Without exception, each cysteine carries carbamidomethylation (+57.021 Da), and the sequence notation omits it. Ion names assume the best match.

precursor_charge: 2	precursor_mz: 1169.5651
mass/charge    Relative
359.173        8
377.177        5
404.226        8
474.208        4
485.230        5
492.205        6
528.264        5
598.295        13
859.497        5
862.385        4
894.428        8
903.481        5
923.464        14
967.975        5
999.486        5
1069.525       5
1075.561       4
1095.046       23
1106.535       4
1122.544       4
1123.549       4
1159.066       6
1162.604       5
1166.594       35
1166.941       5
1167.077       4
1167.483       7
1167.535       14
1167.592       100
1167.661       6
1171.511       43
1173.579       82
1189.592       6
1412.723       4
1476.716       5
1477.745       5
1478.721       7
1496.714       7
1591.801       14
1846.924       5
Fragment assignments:
- y3, 404.226
- b5-H2O, 474.208
- b5, 492.205
- b9, 862.385
- y9, 894.428
- y22²⁺, 1069.525
- y11, 1122.544
- y11+i, 1123.549
- y15, 1476.716
- y19, 1846.924
Shortlist:
1. EAGFSPATTGPSILDGSTSSAAWK [high]
Molecular formula: C102H156N26O37 | Precursor error: +1.4 ppm | Explained intensity: 11% | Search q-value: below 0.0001 | Measured neutral mass: 2337.116 Da

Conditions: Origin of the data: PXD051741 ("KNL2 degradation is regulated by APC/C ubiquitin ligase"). The sample material stems from Arabidopsis thaliana. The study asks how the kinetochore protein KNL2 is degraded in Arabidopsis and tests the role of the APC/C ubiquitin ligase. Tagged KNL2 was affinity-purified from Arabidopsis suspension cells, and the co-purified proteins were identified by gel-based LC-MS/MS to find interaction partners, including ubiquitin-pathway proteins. Sample details: extract: IgG bead affinity purification, in-gel tryptic digest. The protein sample was treated with trypsin for digestion. Acquisition was done on maXis.